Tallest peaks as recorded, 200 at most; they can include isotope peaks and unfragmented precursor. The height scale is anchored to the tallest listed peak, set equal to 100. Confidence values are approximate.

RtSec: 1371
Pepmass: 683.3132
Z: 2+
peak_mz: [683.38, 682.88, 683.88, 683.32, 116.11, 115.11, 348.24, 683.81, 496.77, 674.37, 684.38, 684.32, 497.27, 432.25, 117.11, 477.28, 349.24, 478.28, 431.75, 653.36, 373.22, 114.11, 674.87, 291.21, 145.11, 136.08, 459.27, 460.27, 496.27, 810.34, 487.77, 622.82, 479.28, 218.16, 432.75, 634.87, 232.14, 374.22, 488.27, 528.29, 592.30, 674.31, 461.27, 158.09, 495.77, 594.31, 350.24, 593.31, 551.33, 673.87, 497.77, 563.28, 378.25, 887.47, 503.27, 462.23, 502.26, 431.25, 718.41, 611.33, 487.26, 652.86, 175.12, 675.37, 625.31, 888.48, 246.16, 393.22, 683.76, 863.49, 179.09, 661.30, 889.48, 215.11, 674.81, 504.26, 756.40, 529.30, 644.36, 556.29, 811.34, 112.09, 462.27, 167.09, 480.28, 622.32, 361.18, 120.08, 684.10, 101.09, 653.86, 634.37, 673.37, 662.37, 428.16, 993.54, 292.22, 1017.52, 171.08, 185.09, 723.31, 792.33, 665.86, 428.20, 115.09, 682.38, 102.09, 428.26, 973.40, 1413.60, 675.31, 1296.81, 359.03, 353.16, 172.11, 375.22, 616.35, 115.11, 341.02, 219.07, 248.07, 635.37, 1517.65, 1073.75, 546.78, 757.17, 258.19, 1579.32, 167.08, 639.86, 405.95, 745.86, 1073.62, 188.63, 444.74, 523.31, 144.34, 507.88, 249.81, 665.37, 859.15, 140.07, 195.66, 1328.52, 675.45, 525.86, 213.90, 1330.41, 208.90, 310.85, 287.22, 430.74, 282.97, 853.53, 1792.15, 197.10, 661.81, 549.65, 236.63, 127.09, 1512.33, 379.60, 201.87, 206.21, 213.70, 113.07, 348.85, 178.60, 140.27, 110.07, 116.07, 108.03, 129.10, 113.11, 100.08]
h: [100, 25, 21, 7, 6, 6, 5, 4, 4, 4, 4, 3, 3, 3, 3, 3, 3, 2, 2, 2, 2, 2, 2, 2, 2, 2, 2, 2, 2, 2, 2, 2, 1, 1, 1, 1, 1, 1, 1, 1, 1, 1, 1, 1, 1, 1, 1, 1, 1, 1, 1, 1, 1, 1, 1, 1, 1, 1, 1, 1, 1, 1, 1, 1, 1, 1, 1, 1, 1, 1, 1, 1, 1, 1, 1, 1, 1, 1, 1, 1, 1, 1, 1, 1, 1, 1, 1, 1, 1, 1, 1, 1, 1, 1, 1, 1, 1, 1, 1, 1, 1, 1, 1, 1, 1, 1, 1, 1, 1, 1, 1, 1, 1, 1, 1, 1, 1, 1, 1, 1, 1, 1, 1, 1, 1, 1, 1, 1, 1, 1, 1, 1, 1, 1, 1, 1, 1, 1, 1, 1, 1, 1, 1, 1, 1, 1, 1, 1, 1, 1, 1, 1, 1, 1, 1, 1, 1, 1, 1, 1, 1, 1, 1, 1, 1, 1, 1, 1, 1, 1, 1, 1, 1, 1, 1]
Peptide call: [+144.1021]-TFYSC[+57.0215]TTEGR
Estimated confidence: secure, 99%
Formula: C55[13C]3H88N15[15N]O20S; Theoretical neutral mass: 1364.6153 Da; Precursor error: -2.5 ppm; Intensity explained: 17%; Bond coverage: 9 of 9; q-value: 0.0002; Protein match: Fibronectin (FN1, P02751); Taxon: Homo sapiens; Observed mass: 1364.612 Da; Order not fixed by the main ion series: none
Identified fragments:
prec++ 683.32
reporter 116.11
reporter 115.11
prec++ isotope 683.81
prec++ 2nd isotope 684.32
reporter 117.11
reporter 114.11
cleaved tag 145.11
imm(Y) 136.08
y7+ 810.34
a1+ 218.16
y2+ 232.14
a3+ 528.29
prec-H2O++ 674.31
y1-NH3+ 158.09
y5+ 563.28
y4+ 462.23
y1+ 175.12
b4-H2O+ 625.31
b1+ 246.16
b2+ 393.22
y2-NH3+ 215.11
prec-H2O++ isotope 674.81
a3+ isotope 529.30
b3+ 556.29
y7+ isotope 811.34
imm(R-NH3) 112.09
y3+ 361.18
imm(F) 120.08
y6+ 723.31
y7-H2O+ 792.33
y8+ 973.40
prec-H2O++ 2nd isotope 675.31
reporter 115.11

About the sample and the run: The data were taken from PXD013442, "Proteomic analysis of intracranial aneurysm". The sample derives from Homo sapiens. The study examines the proteomic basis of intracranial aneurysm formation, rupture and subsequent cerebral vasospasm. Pooled brain vessel tissue and serum from three patient subgroups with intracranial aneurysm and a control group without cerebrovascular disorder were compared by iTRAQ labelling, with each run holding all four groups. Conditions of this sample: material: brain vessel tissue; groups in itraq mix: control and three intracranial aneurysm subgroups (pooled). The digest was prepared with trypsin. Instrument and fragmentation method: LTQ Orbitrap, HCD.